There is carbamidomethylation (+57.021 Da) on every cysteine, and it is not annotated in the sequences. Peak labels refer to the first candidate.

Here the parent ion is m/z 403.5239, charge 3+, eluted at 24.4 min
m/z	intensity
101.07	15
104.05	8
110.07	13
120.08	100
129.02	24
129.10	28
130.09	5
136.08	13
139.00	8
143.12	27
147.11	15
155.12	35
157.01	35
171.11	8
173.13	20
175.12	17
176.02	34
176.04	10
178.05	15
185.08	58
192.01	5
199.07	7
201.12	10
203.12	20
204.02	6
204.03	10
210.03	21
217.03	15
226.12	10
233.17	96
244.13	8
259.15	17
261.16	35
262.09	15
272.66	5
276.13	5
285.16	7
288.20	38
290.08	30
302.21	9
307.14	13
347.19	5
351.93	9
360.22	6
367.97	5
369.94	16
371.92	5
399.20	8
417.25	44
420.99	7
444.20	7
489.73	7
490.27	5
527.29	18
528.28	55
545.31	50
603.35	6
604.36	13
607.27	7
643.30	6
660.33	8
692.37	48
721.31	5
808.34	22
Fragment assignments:
immonium M	104.05
immonium H	110.07
y1-H2O	129.10
y1-NH3	130.09
immonium Y	136.08
y1	147.11
a2	203.12
y2	307.14
y3	444.20
y8++	489.73
y4	607.27
y5	721.31
y6	808.34
Proposed sequence: VMGLSNYHCK
Assignment confidence: 0.90
Modifications: only the fixed ones | Source protein: Deubiquitinating protein VCPIP1 (VCPIP1, Q96JH7) | Position in protein: 119-128 | Taxon: Homo sapiens | Measured neutral mass: 1207.550 Da | Residues whose order the peaks leave open: V1-M2, G3-L4
Likely also present: LFQGVNK (2+, m/z 403.23): y2 261.16, y3 360.22, y4 417.25, b5 545.31, y6 692.37

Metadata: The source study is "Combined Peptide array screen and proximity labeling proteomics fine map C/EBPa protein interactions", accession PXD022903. In terms of species, the sample is from Homo sapiens. Recorded for this sample: strain: NB4; material: cells; extract: neutravidin pulldown of biotinylated proteins; method: BioID, label-free DDA, Q Exactive HF-X. Protease: trypsin. The data were collected using HCD fragmentation.